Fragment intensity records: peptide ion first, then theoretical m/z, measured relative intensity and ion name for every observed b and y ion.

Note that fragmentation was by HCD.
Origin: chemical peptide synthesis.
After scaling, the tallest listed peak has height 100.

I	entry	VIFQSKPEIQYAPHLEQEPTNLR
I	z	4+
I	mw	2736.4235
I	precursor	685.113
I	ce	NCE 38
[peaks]
175.12 : 19% [y1]
213.16 : 100% [b2]
288.20 : 5% [y2]
300.68 : 2% [y5^2]
360.23 : 2% [b3]
402.25 : 3% [y3]
503.29 : 7% [y4]
600.35 : 61% [y5]
618.82 : 17% [y10^2]
667.35 : 31% [y11^2]
667.36 : 31% [b11^2]
679.01 : 3% [y17^3]
702.87 : 6% [y12^2]
702.88 : 6% [b12^2]
729.39 : 12% [y6]
784.40 : 6% [y13^2]
793.41 : 2% [y20^3]
848.43 : 3% [y14^2]
857.45 : 26% [y7]
904.97 : 5% [y15^2]
929.51 : 3% [b8]
969.49 : 5% [y16^2]
986.49 : 36% [y8]
1018.02 : 24% [y17^2]
1099.57 : 28% [y9]
1125.58 : 3% [y19^2]
1236.63 : 10% [y10]
1333.69 : 55% [y11]
1404.72 : 14% [y12]
1567.79 : 7% [y13]
1695.84 : 3% [y14]
$$$$

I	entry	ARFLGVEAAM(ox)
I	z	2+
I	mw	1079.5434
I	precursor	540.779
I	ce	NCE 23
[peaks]
166.05 : 92% [y1]
228.15 : 2% [b2]
237.09 : 40% [y2]
308.13 : 16% [y3]
375.21 : 1% [b3]
387.22 : 3% [b7^2]
422.74 : 16% [b8^2]
437.17 : 17% [y4]
458.26 : 11% [b9^2]
488.30 : 9% [b4]
536.24 : 1% [y5]
545.32 : 3% [b5]
593.26 : 6% [y6]
644.39 : 31% [b6]
706.34 : 1% [y7]
773.43 : 31% [b7]
844.47 : 49% [b8]
853.41 : 2% [y8]
915.50 : 100% [b9]
$$$$

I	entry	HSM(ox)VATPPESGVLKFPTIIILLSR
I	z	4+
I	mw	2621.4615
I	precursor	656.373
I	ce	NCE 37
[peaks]
175.12 : 41% [y1]
225.10 : 14% [b2]
262.15 : 25% [y2]
322.15 : 14% [b6^2]
375.24 : 56% [y3]
471.20 : 24% [b4]
488.32 : 87% [y4]
542.24 : 37% [b5]
601.40 : 100% [y5]
643.29 : 72% [b6]
714.49 : 57% [y6]
799.41 : 17% [b15^2]
990.60 : 15% [y18^2]
1025.67 : 93% [y9]
1172.74 : 27% [y10]
$$$$

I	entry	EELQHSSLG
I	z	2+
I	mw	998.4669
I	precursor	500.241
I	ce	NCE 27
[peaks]
189.12 : 86% [y2]
259.09 : 61% [b2]
371.20 : 35% [y7^2]
406.18 : 15% [b7^2]
500.25 : 100% [y5]
628.30 : 28% [y6]
724.33 : 13% [b6]
741.39 : 80% [y7]
811.36 : 94% [b7]
$$$$

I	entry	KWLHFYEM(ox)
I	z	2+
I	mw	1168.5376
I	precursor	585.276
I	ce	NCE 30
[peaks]
166.05 : 100% [y1]
295.10 : 35% [y2]
315.18 : 7% [b2]
356.70 : 7% [b5^2]
428.27 : 17% [b3]
438.23 : 12% [b6^2]
458.16 : 21% [y3]
502.75 : 27% [b7^2]
565.32 : 34% [b4]
605.23 : 14% [y4]
712.39 : 18% [b5]
742.29 : 20% [y5]
855.37 : 9% [y6]
875.46 : 12% [b6]
1004.50 : 17% [b7]
1041.45 : 9% [y7]
$$$$

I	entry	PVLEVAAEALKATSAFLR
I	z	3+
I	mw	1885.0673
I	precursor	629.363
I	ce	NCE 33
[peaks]
175.12 : 12% [y1]
197.13 : 45% [b2]
310.21 : 9% [b3]
439.26 : 14% [b4]
447.26 : 7% [y8^2]
639.36 : 8% [y12^2]
674.88 : 23% [y13^2]
694.39 : 16% [y6]
724.42 : 24% [y14^2]
765.43 : 38% [y7]
788.94 : 38% [y15^2]
845.48 : 100% [y16^2]
880.48 : 8% [b9]
893.52 : 19% [y8]
895.01 : 13% [y17^2]
$$$$